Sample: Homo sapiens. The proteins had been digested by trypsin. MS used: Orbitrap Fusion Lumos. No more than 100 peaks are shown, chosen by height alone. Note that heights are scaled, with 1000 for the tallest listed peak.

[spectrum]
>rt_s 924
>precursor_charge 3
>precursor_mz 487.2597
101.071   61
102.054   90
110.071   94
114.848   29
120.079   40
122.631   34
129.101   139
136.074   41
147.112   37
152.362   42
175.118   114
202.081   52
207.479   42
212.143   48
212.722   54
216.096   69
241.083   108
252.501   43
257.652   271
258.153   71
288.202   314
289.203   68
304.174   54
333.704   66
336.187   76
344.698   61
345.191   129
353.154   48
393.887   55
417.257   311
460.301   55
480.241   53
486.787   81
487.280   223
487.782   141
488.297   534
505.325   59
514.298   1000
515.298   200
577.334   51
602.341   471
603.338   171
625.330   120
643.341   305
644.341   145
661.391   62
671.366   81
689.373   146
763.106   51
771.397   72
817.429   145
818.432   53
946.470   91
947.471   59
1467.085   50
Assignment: RFIANSQEPEIR (99%)
Mods: none | Chemical formula: C63H102N20O20 | Calculated monoisotopic mass: 1458.7579 Da | Bond coverage: 8 of 11 | Source protein: Protein MENT (MENT, Q9BUN1) | Species: Homo sapiens | Measured neutral mass: 1458.757 Da | Termini: one end was not made by the enzyme | Stretches of unproven order: R1-F2, A4-N5, P9-E10
Marked peaks: 101.071 is Imm-Q; 102.054 is Imm-E; 120.079 is Imm-F; 175.118 is y1+; 202.081 is internal NS; 216.096 is internal SQ; 257.652 is y4++; 258.153 is y4++ 13C; 288.202 is y2+; 289.203 is y2+ 13C; 304.174 is b2+; 336.187 is b6-H2O++; 345.191 is b6++; 417.257 is b3+; 514.298 is y4+; 515.298 is y4+ 13C; 602.341 is b5+; 625.330 is y5-H2O+; 643.341 is y5+; 644.341 is y5+ 13C; 671.366 is b6-H2O+; 689.373 is b6+; 771.397 is y6+; 817.429 is b7+; 818.432 is b7+ 13C; 946.470 is b8+; 947.471 is b8+ 13C